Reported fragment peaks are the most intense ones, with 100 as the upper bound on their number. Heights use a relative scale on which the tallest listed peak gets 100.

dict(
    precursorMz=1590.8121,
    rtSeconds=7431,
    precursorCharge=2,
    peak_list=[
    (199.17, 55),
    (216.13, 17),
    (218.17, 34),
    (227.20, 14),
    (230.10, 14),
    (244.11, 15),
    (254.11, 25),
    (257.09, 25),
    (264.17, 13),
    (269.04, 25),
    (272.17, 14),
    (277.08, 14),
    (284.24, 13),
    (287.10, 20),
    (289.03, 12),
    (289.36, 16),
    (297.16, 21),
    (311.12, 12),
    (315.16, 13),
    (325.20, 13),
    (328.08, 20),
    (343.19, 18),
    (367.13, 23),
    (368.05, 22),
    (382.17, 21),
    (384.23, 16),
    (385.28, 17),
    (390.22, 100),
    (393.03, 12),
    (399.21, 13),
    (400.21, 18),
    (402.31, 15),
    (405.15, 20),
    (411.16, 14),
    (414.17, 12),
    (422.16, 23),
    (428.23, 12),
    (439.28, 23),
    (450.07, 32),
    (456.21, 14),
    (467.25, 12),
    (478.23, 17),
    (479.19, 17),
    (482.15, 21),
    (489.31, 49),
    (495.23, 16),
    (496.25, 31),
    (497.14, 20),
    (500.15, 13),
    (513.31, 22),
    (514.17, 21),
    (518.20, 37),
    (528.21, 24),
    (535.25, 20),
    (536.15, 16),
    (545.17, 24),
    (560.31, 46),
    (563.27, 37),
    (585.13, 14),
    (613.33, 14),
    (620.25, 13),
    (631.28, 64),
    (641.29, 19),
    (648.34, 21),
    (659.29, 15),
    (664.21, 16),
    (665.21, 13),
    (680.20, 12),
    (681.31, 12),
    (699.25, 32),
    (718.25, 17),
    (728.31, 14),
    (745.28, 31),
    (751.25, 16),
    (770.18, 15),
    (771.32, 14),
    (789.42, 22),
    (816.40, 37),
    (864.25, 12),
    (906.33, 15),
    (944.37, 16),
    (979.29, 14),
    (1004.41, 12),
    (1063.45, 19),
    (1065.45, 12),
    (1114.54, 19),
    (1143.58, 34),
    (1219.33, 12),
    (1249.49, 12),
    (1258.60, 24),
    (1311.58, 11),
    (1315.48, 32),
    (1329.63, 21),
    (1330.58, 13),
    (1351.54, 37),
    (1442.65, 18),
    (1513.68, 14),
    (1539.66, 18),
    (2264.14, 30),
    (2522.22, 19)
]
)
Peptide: LLGTQYISKQEYDQALADAQQANAAVTAAK, probability 99%
Mods: none
Theoretical neutral mass: 3179.6099 Da
Explained intensity: 42%
Bonds covered: 21 of 29
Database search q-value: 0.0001
Protein's organism: Escherichia coli
Measured neutral mass: 3179.610 Da
Residues the ladder does not order: Y6-I7, S8-K9, Q10-D13, A19-Q20, A29-K30
Peaks accounted for: a2 at 199.17; y2 at 218.17; b2 at 227.20; y3-NH3 at 272.17; b3 at 284.24; y3 at 289.03; b4-H2O at 367.13; b4 at 385.28; y4 at 390.22; y5 at 489.31; b5-H2O at 495.23; b5-NH3 at 496.25; b5 at 513.31; y6 at 560.31; y7-H2O at 613.33; y7 at 631.28; a6 at 648.34; b6-NH3 at 659.29; y8-NH3 at 728.31; y8 at 745.28; b7 at 789.42; y9 at 816.40; y10 at 944.37; b9 at 1004.41; b10-H2O at 1114.54; y12 at 1143.58; y13 at 1258.60; y14-H2O or b24^2 at 1311.58; y14 at 1329.63; y14 M+1 at 1330.58; y15 at 1442.65; y16 at 1513.68; b13 at 1539.66; a23 at 2522.22

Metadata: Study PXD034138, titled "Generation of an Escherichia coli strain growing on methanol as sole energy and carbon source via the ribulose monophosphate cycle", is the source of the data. organism=Escherichia coli. Sample conditions: material: cells. enzyme=trypsin. Run on Orbitrap Fusion Lumos. Expect fragment mass errors of up to 0.5 m/z.